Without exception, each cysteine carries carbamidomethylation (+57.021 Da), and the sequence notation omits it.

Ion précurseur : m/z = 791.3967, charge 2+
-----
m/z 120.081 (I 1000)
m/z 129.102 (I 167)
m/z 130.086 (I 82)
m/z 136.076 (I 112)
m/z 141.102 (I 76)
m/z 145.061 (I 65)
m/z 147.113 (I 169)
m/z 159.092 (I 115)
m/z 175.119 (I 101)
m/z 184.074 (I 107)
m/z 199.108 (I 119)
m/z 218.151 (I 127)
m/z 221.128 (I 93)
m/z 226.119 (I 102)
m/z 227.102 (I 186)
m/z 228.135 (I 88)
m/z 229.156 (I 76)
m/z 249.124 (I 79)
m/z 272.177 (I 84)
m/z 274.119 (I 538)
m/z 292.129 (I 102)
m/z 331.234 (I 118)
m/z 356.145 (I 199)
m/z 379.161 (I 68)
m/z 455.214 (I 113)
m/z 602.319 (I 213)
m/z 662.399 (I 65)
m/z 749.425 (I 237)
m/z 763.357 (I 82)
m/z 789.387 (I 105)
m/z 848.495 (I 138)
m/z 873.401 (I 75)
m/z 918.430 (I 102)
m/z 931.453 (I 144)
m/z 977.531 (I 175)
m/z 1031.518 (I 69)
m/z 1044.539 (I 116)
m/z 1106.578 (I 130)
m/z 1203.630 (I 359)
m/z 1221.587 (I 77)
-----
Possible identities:
#1 [+43.0058]-TFSPEEVSSMILAK	0.90
Molecular formula: C69H112N16O24S
Bonds covered: 10 of 13
Precursor neutral mass: 1580.779 Da
Residues whose order the peaks leave open: S8-I11
Interpreted peaks:
147.11  y1
218.15  y2
331.23  y3
749.43  y7
848.50  y8
977.53  y9
1106.58  y10
1203.63  y11
602.32  y11^2+
145.06  b1
292.13  b2
379.16  b3
129.10  y1-18
130.09  y1-17
274.12  b2-18
199.11  PE-28 internal
227.10  PE internal
356.15  PEE internal
455.21  PEEV internal
120.08  Imm-F

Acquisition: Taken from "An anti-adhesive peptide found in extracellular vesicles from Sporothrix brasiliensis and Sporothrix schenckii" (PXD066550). This one is from Sporothrix sp. Peptides were produced with trypsin as the protease. Precursors were fragmented using HCD; instrument: Orbitrap Exploris 480.